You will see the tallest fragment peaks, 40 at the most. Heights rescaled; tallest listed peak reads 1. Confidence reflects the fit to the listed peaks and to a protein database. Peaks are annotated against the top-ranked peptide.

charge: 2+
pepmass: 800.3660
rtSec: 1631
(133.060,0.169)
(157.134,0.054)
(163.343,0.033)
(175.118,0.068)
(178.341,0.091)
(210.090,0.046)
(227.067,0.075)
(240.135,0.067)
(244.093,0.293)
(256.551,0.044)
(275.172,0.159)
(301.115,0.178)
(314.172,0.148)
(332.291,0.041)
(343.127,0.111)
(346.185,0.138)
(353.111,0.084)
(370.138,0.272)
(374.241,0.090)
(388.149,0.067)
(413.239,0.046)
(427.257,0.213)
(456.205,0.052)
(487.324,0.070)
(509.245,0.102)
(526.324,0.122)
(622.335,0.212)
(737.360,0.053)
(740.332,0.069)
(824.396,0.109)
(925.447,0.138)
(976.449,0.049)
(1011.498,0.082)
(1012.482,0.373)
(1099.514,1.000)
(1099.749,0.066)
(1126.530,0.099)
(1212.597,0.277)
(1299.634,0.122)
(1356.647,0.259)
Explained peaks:
ion	m/z
y1	175.118
y3	346.185
y4	509.245
y5	622.335
y6	737.360
y7	824.396
y8	925.447
y9	1012.482
y10	1099.514
y11	1212.597
y12	1299.634
y13	1356.647
b2	244.093
b3	301.115
b4	388.149
b2-NH3	227.067
b4-H2O	370.138
First choice: DQGSISSTSDLYGNR (0.99)
Modified residues: none | Molecular formula: C64H102N20O28 | Mass error: +0.1 ppm | Intensity explained: 65% | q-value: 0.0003 | Measured neutral mass: 1598.717 Da

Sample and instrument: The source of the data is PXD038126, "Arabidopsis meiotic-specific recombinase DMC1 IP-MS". The sample was sourced from Arabidopsis thaliana. Conditions of this sample: treatment: anti-FLAG immunoprecipitation. Digestion protease: trypsin. MS/MS on Orbitrap Fusion Lumos, fragmentation by HCD.